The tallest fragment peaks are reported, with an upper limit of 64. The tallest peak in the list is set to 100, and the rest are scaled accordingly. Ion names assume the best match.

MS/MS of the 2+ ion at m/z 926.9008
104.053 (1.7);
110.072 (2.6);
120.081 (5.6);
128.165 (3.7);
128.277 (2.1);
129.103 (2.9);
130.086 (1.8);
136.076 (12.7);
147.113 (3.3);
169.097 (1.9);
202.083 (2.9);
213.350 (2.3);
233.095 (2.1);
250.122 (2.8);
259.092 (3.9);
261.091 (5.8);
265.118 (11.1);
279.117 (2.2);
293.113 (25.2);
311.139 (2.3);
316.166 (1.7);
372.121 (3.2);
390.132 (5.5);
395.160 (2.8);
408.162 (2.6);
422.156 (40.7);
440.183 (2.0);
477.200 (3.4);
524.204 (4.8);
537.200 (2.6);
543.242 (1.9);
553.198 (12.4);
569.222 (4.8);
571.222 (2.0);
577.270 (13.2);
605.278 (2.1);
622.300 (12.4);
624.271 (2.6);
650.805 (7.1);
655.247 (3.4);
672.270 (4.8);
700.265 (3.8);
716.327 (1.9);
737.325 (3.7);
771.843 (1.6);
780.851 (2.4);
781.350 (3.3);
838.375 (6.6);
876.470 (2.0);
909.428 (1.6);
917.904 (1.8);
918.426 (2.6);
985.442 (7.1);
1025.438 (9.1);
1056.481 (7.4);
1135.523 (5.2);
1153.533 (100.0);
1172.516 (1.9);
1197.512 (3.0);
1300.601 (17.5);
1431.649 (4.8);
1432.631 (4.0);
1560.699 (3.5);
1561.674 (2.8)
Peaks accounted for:
mz,ion
147.113,y1 +K
250.122,y2 +C
622.300,y5 +SRE
737.325,y6 +D
838.375,y7 +T
985.442,y8 +F
1056.481,y9 +A
1153.533,y10 +P
577.270,y10++
1300.601,y11 +F
650.805,y11++
1431.649,y12 +M
716.327,y12++
1560.699,y13 +E
780.851,y13++
293.113,b2 +YE
422.156,b3 +E
553.198,b4 +M
700.265,b5 +F
129.103,y1-H2O
130.086,y1-NH3
233.095,y2-NH3
605.278,y5-NH3
1135.523,y10-H2O
771.843,y13-H2O++
265.118,a2
672.270,a5
169.097,PA internal
259.092,EE internal
261.091,EM internal
279.117,MF internal
316.166,FPA internal
372.121,EEM-H2O internal
390.132,EEM internal
408.162,EMF internal
537.200,EEMF internal
104.053,imm. M
120.081,imm. F
136.076,imm. Y
781.350,y13++ isotope
Putative IDs: {"YEEMFPAFTDSRECK": 0.99}
Modified residues: none | Monoisotopic mass: 1851.7808 Da | Cleavages seen: 11 of 14 | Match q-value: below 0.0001 | From protein: Beta-soluble NSF attachment protein (Napb, P28663) | Protein positions: 228-242 | Protein's organism: Mus musculus | Residues the ladder does not order: Y1-E2, S11-E13

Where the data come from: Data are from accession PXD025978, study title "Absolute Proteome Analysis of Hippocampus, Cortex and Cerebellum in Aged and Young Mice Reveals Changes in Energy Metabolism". Source organism: Mus musculus. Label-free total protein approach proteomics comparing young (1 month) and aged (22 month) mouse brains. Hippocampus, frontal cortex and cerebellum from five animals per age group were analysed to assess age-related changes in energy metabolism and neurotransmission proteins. Sample details: strain: C57BL/10J; extract: SDS lysate, MED FASP LysC and trypsin digest. Proteolysis was carried out with trypsin. Precursors were fragmented using HCD; instrument: Q Exactive HF.